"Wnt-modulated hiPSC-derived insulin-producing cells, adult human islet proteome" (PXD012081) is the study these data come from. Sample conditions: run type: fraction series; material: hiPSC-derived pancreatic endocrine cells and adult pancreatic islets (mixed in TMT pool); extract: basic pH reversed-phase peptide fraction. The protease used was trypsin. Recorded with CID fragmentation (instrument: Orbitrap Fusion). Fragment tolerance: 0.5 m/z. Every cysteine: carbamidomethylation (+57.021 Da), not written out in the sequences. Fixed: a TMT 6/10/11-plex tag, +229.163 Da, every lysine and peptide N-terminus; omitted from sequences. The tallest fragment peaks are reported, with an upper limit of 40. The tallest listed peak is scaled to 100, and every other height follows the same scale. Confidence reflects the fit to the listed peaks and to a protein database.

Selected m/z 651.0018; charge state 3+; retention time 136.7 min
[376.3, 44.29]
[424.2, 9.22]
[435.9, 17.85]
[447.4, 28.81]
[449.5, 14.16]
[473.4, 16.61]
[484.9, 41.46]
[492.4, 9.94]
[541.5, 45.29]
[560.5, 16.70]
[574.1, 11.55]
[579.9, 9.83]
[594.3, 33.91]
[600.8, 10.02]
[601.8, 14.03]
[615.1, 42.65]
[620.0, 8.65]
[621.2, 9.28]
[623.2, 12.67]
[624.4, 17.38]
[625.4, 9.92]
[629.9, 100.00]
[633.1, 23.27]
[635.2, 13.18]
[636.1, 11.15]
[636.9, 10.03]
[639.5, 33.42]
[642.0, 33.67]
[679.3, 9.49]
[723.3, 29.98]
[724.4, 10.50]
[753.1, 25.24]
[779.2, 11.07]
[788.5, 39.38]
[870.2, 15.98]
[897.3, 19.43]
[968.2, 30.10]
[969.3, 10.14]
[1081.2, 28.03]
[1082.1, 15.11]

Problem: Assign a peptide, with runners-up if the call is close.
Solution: GPDDDPAALFEM(+15.99)AK
Certainty: near certain, 99%

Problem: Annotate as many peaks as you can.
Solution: 376.3 [y(1)]; 447.4 [y(2)]; 594.3 [y(3)]; 723.3 [y(4)]; 870.2 [y(5)]; 435.9 [y(5)++]; 492.4 [y(6)++]; 897.3 [b(7)]; 449.5 [b(7)++]; 968.2 [b(8)]; 484.9 [b(8)++]; 541.5 [b(9)++]; 615.1 [b(10)++]; 679.3 [b(11)++]; 753.1 [b(12)++]; 788.5 [b(13)++]; 779.2 [b(13)-H2O++]; 724.4 [y(4) iso1]; 969.3 [b(8) iso1]

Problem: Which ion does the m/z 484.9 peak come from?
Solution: Assignment for m/z 484.9: b(8)++, i.e. the first 8 residues (GPDDDPAA), charge 2+.

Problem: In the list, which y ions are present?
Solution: y1, y2, y3, y4, y5 and y6.